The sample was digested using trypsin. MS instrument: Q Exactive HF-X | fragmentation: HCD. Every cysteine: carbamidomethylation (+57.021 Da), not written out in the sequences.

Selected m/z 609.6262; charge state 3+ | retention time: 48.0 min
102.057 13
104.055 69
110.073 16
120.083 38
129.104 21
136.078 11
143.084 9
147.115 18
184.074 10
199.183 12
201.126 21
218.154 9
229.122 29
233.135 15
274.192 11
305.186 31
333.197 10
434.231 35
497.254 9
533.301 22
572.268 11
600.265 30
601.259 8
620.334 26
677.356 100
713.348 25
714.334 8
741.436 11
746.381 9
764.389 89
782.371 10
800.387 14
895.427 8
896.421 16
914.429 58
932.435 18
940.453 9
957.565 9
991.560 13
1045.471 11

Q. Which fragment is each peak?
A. 147.115: y(1) +K, 218.154: y(2) +A, 305.186: y(3) +S, 434.231: y(4) +E, 533.301: y(5) +V, 620.334: y(6) +S, 677.356: y(7) +G, 764.389: y(8) +S, 895.427: y(9) +M, 932.435: b(8), 129.104: y(1)-H2O, 201.126: y(2)-NH3, 746.381: y(8)-H2O, 600.265: b(5)-H2O, 713.348: b(6)-H2O, 800.387: b(7)-H2O, 914.429: b(8)-H2O, 1045.471: b(9)-H2O, 102.057: a(1), 229.122: internal VE, 104.055: imm. M, 110.073: imm. H, 120.083: imm. F

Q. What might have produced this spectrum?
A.
  EGFFHLSNMSGSVESAK 99%

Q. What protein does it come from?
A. Peptidase T (pepT, A0A1D2LGF3, Brochothrix thermosphacta), residues 259 to 275.